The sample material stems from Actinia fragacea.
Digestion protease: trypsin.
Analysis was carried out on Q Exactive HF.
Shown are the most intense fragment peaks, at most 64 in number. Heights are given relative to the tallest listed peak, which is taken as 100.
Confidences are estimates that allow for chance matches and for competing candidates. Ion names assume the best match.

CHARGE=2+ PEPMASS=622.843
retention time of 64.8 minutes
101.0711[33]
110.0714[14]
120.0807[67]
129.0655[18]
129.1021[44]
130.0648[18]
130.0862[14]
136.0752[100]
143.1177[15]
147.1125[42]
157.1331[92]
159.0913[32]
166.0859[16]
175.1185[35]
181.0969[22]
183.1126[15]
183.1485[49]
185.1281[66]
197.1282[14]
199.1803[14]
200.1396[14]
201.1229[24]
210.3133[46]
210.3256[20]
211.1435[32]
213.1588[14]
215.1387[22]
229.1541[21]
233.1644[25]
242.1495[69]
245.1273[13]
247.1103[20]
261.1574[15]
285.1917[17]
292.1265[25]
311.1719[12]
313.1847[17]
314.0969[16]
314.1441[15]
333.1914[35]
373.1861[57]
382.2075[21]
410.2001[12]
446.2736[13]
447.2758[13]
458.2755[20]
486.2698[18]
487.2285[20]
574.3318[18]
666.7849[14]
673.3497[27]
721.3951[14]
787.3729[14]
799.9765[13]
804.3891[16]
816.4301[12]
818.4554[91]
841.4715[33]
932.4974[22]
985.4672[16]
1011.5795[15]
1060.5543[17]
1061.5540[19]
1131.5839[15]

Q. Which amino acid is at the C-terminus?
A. Lysine (K).

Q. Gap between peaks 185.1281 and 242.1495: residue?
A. The interval measures 57.0214 and matches glycine (G), residue mass 57.0215.

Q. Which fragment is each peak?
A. y1 +K 147.1125, y2 +W 333.1914, y3 +I 446.2736, y4 +Q 574.3318, y5 +F 721.3951, y6 +P 818.4554, y7 +N 932.4974, y9 +GA 1060.5543, y10 +A 1131.5839, b2 +LA 185.1281, b3 +G 242.1495, b4 +A 313.1847, y1-H2O 129.1021, y1-NH3 130.0862, b5-NH3 410.2001, a2 157.1331, a4 285.1917, internal AGAN 314.1441, internal PFQ 373.1861, internal PFQI 486.2698, internal NPFQ 487.2285, Imm-Q 101.0711, Imm-F 120.0807, Imm-W 159.0913, y9 isotope 1061.5540

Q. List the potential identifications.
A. LAGANPFQIWK (confident)

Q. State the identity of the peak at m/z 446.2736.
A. The annotation at m/z 446.2736 is y3, which stands for the last 3 residues (IWK), charge 1+.

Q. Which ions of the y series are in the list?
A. y1, y2, y3, y4, y5, y6, y7, y9 and y10.

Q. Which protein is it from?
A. Allene oxide synthase-lipoxygenase protein-like (LOC116307613, A0A6P8J1I0, Actinia tenebrosa), residues 252 to 262.